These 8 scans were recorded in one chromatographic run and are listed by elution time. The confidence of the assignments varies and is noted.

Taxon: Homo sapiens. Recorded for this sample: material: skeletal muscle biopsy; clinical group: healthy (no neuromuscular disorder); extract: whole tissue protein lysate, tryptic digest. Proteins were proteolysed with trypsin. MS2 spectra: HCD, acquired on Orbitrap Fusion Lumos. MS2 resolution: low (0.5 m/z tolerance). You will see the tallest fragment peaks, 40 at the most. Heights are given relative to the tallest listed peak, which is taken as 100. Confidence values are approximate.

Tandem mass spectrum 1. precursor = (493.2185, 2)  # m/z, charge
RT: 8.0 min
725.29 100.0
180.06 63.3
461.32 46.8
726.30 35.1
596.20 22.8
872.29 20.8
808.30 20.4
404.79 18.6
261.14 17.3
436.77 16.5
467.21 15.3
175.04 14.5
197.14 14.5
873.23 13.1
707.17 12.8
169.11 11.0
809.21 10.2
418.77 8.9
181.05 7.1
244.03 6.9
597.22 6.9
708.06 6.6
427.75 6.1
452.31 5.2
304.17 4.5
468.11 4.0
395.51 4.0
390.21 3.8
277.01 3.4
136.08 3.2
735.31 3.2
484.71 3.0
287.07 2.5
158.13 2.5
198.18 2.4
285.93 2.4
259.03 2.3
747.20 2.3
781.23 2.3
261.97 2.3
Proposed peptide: LM[+15.9949]EEYER (almost certain)
Modified residues: oxidation on M2
Elemental formula: C41H64N10O16S
Fragment annotation: 136.08 [imm Y]; 158.13 [y1-NH3]; 175.04 [y1]; 244.03 [b2-NH3]; 261.14 [b2]; 287.07 [y2-NH3]; 304.17 [y2]; 390.21 [b3]; 436.77 [y6 2+]; 467.21 [y3]; 468.11 [y3 isotope]; 596.20 [y4]; 597.22 [y4 isotope]; 725.29 [y5]; 726.30 [y5 isotope]; 872.29 [y6]; 873.23 [y6 isotope]

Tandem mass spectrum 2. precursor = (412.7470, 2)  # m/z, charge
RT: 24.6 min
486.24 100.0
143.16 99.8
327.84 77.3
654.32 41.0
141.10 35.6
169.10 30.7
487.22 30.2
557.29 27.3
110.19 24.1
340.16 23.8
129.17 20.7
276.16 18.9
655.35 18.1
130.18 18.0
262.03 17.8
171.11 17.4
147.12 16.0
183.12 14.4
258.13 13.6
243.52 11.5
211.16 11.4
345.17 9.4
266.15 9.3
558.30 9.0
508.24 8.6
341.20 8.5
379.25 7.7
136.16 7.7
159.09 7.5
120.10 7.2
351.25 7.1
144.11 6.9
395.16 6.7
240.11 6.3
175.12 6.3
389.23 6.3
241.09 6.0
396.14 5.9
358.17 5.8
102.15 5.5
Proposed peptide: GLPAPIEK (almost certain)
Modified residues: none
Elemental formula: C38H65N9O11
Fragment annotation: 129.17 [y1-H2O]; 143.16 [a2]; 147.12 [y1]; 171.11 [b2]; 240.11 [a3]; 258.13 [y2-H2O]; 276.16 [y2]; 327.84 [y6 2+]; 389.23 [y3]; 486.24 [y4]; 487.22 [y4 isotope]; 557.29 [y5]; 558.30 [y5 isotope]; 654.32 [y6]; 655.35 [y6 isotope]

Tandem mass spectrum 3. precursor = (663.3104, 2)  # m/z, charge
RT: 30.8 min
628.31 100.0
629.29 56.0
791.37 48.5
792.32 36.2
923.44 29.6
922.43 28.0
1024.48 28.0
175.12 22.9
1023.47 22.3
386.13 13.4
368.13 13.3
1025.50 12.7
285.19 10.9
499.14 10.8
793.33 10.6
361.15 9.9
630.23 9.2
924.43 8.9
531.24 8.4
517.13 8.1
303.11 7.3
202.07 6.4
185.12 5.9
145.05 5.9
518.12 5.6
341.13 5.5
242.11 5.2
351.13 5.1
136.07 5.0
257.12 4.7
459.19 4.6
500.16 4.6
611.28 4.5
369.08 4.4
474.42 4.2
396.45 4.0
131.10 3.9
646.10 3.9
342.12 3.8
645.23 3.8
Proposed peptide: unassigned

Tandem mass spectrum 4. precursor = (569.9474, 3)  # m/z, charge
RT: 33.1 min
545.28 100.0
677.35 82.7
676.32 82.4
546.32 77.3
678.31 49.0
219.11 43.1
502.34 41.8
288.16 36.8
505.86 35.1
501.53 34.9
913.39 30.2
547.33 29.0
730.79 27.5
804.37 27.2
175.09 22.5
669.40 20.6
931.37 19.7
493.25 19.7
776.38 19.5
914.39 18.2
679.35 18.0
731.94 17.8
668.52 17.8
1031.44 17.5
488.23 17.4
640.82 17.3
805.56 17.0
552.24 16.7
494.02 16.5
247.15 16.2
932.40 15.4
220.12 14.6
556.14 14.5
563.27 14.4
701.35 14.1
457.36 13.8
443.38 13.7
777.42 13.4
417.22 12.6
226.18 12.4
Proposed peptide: unidentified

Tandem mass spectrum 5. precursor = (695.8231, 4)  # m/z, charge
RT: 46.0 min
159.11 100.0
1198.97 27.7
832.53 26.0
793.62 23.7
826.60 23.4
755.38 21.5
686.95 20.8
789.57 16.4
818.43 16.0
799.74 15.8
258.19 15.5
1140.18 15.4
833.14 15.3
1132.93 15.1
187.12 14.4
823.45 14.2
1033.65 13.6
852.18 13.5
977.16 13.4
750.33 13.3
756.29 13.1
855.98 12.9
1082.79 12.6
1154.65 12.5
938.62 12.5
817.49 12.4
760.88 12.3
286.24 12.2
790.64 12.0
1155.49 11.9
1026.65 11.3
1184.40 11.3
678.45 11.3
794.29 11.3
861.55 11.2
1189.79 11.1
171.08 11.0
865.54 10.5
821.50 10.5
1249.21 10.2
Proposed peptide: unidentified

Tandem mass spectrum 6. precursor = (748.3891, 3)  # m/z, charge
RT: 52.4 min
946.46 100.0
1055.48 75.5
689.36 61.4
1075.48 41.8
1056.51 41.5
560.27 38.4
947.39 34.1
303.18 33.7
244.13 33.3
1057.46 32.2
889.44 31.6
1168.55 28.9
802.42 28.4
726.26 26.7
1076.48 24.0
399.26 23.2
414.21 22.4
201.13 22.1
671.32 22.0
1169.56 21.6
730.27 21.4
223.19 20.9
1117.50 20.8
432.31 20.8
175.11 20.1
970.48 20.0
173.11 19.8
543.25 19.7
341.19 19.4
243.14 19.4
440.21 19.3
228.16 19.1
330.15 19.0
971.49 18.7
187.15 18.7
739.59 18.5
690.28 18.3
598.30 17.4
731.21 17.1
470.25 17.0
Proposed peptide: none found

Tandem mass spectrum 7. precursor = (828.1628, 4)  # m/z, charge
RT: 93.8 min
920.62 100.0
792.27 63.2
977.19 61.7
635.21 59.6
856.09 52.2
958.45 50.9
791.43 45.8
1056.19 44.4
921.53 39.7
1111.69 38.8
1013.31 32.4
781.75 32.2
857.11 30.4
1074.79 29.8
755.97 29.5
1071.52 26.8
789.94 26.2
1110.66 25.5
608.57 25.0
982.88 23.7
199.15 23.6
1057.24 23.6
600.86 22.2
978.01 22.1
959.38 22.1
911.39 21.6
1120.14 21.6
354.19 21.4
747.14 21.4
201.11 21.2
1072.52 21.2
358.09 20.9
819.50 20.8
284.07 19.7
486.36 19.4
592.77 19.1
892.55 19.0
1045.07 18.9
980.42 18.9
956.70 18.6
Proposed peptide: [-17.0265]-QLEAEKM[+15.9949]ELQSALEEAEASLEHEEGKILR (highly likely)
Modified residues: cyclisation to pyroglutamate on the N-terminus and oxidation on M7
Elemental formula: C140H229N37O53S
Fragment annotation: 201.11 [y3 2+]; 354.19 [b3]; 747.14 [y20 3+ or y13-H2O 2+]; 755.97 [y13 2+]; 791.43 [y14 2+]; 856.09 [y15 2+]; 920.62 [y16 2+]; 958.45 [b8]; 959.38 [b8 isotope]; 977.19 [y17 2+]; 1056.19 [y19 2+]; 1071.52 [b9]; 1072.52 [b9 isotope]; 1110.66 [y9]; 1120.14 [y20 2+]

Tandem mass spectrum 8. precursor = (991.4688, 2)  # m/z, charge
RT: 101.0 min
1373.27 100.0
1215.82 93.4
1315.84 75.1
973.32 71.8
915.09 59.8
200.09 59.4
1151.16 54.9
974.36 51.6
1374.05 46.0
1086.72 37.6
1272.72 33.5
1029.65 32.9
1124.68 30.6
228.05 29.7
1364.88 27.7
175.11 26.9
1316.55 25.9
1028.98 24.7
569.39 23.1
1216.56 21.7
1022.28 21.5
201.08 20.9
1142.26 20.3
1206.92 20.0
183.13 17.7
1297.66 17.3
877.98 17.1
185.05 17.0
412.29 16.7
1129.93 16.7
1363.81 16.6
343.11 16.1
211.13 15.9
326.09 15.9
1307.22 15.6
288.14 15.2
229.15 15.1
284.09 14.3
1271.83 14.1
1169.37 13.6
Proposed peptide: none found